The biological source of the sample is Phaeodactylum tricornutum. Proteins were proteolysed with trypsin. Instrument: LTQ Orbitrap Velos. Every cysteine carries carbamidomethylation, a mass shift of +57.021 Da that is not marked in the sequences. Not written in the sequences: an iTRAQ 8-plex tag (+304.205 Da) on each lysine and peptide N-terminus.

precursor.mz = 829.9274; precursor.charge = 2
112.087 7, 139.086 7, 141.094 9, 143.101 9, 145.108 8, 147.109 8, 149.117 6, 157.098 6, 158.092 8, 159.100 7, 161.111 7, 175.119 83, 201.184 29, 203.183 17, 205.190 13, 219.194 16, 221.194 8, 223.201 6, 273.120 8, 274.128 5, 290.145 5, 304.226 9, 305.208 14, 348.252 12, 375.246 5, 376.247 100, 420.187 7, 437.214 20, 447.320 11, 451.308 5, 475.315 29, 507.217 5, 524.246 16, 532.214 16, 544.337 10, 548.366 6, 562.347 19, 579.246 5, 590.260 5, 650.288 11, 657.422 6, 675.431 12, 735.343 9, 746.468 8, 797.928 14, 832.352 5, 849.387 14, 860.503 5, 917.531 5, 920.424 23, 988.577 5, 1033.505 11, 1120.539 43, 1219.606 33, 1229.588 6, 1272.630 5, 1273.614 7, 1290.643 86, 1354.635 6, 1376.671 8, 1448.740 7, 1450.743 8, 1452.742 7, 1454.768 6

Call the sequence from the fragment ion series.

The 2+ precursor ion, m/z 829.9274, has neutral mass 1657.840 Da.

y ions: C-terminus first, starting mass water plus a proton (19.018):
y1 175.119: +156.101 = R
y2 290.145: +115.026 = D
y3 437.214: +147.069 = F
y4 524.246: +87.032 = S
Mass difference, last y ion to MH+: 1134.60 = a gap, not read here

b series (read from the N-terminus; start 1.007, a proton):
b1 376.247: +375.240 = A with the terminal +304.21
b2 475.315: +99.068 = V
b3 562.347: +87.032 = S
b4 675.431: +113.084 = L/I
b5 746.468: +71.037 = A
b6 860.503: +114.035 = N
b7 917.531: +57.028 = G
b8 988.577: +71.046 = A

Between the cleavages of b 988.577 and y 524.246, by the precursor mass: 147.03 = M(+15.99)

AVSLANGAM(ox)SFDR matches; calculated mass 1657.840 Da. The mass differences alone cannot distinguish L from I.

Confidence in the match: 0.99
Peak labels: 112.087 [immonium R-NH3]; 158.092 [y1-NH3]; 175.119 [y1]; 273.120 [y2-NH3]; 290.145 [y2]; 348.252 [a1]; 376.247 [b1]; 420.187 [y3-NH3]; 437.214 [y3]; 447.320 [a2]; 475.315 [b2]; 507.217 [y4-NH3]; 524.246 [y4]; 544.337 [b3-H2O]; 562.347 [b3]; 657.422 [b4-H2O]; 675.431 [b4]; 735.343 [y7-CH4SO]; 746.468 [b5]; 797.928 [precursor-CH4SO^2]; 849.387 [y8-CH4SO]; 860.503 [b6]; 917.531 [b7]; 920.424 [y9-CH4SO]; 988.577 [b8]; 1033.505 [y10-CH4SO]; 1120.539 [y11-CH4SO]; 1219.606 [y12-CH4SO]